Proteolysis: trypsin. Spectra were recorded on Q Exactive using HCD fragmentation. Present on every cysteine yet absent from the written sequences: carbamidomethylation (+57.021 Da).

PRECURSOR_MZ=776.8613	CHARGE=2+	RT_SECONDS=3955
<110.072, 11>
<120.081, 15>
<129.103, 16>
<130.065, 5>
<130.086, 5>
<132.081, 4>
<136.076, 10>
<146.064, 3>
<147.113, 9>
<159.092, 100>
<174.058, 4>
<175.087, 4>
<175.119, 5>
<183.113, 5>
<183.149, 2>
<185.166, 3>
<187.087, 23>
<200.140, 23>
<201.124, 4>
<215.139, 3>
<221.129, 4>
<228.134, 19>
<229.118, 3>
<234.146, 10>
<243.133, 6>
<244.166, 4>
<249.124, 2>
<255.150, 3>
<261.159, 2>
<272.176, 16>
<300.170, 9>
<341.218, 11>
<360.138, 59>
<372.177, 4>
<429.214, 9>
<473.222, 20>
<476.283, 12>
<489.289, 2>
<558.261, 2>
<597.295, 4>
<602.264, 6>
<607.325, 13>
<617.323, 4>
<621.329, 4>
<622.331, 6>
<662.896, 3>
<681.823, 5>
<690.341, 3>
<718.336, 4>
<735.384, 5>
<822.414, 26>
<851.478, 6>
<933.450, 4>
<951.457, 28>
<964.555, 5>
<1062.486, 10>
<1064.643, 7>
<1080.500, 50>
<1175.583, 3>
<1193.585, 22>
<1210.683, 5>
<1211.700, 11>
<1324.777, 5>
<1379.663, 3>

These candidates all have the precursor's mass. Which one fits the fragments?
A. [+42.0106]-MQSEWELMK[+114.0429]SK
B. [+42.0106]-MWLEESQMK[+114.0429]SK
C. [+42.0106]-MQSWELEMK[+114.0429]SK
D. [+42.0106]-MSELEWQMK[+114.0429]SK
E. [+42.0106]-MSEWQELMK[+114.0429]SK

Answer: B
Matches (b and y ions) = 7 for A, 16 for B, 7 for C, 8 for D and 7 for E.

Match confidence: 99%
Annotated peaks:
129.103  y1-H2O
130.086  y1-NH3
146.064  a1
147.113  y1
159.092  immonium W
174.058  b1
215.139  int(LE-CO)
234.146  y2
243.133  int(LE)
272.176  int(WL-CO)
300.170  int(WL)
360.138  b2
372.177  int(LEE)
429.214  int(WLE)
473.222  b3
476.283  y3
597.295  y9(2+)
602.264  b4
607.325  y4
681.823  y10-NH3(2+)
690.341  y10(2+)
735.384  y5
822.414  y6
933.450  y7-H2O
951.457  y7
1062.486  y8-H2O
1080.500  y8
1175.583  y9-H2O
1193.585  y9
1379.663  y10